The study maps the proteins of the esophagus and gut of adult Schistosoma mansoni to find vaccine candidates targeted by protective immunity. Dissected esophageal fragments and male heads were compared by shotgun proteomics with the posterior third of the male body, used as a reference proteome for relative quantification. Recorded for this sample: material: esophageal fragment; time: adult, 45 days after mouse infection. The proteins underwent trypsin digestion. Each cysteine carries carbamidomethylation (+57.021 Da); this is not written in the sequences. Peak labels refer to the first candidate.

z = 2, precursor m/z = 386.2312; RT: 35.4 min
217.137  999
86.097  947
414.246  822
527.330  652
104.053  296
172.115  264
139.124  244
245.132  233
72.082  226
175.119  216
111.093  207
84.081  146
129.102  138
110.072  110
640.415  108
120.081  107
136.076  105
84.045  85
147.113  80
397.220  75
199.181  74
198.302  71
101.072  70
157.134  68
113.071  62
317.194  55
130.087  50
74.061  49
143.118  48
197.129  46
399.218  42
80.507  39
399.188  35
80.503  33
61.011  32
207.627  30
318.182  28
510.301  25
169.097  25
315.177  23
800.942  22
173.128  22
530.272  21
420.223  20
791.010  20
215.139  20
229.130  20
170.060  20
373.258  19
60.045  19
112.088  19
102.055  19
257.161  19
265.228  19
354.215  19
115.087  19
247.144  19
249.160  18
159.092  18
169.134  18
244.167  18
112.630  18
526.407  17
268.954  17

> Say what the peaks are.
175.12: y1+, 317.19: y3+, 414.25: y4+, 207.63: y4++, 527.33: y5+, 640.42: y6+, 245.13: b2+, 229.13: y2-NH3+, 397.22: y4-NH3+, 510.30: y5-NH3+, 217.14: a2+, 169.10: int. PA, 86.10: imm L/I, 104.05: imm M, 112.09: imm R-NH3

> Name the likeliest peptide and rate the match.
* MILPAAR, secure, 99%

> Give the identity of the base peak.
The identity of the m/z 217.137 peak is a2+: the first 2 residues (MI), charge 1+, minus CO.

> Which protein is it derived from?
Aminotran_1_2 domain-containing protein (A0A5K4F0J2), residues 1 to 7.